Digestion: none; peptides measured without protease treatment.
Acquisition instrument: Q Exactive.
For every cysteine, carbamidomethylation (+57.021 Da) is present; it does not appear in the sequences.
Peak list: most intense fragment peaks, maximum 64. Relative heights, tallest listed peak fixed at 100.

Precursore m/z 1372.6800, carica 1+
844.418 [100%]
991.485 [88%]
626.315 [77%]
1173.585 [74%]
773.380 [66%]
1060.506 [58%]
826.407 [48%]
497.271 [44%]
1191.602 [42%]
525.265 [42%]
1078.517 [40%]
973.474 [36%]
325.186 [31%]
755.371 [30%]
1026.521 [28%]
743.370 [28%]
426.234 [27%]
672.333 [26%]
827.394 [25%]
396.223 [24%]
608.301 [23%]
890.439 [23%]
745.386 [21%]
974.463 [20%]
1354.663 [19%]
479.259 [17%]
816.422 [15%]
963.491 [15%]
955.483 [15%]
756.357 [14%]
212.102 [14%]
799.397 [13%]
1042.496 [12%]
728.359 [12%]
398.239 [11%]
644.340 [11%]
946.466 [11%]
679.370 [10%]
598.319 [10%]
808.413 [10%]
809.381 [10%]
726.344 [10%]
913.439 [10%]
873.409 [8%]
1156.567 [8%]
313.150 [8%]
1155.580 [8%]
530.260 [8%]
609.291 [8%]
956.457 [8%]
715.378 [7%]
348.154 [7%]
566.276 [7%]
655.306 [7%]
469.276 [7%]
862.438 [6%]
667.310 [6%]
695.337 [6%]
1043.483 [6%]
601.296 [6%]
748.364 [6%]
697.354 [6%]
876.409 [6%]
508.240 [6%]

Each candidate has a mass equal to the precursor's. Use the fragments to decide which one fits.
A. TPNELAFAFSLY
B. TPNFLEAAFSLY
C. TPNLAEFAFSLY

C (TPNLAEFAFSLY).

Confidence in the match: secure, 99%
What each peak is: 212.102 = internal-PN, 313.150 = b3, 325.186 = internal-PNL, 348.154 = internal-AEF, 396.223 = internal-PNLA, 398.239 = a4, 426.234 = b4, 469.276 = a5, 497.271 = b5, 525.265 = internal-PNLAE, 598.319 = a6, 608.301 = b6-18, 609.291 = b6-17, 626.315 = b6, 672.333 = internal-PNLAEF, 745.386 = a7, 755.371 = b7-18, 756.357 = b7-17, 773.380 = b7, 816.422 = a8, 826.407 = b8-18, 827.394 = b8-17, 844.418 = b8, 876.409 = y7, 963.491 = a9, 973.474 = b9-18, 974.463 = b9-17, 991.485 = b9, 1060.506 = b10-18, 1078.517 = b10, 1156.567 = y10-18, 1173.585 = b11-18, 1191.602 = b11, 1354.663 = precursor-18